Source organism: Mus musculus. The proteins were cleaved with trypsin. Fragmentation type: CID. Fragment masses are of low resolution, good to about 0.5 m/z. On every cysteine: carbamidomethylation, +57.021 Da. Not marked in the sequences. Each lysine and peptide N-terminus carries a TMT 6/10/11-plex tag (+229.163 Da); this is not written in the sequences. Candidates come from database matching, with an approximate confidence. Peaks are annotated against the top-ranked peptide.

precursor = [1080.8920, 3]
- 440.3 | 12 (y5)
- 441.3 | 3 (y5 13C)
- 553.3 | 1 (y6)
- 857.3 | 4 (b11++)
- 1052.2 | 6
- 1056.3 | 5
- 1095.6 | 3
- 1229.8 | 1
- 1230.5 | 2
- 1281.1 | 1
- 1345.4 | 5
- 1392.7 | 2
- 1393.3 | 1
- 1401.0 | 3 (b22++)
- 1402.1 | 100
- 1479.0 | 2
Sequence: SQQQKPEEEAVSSSQSPTATEIPGPLG [0.60]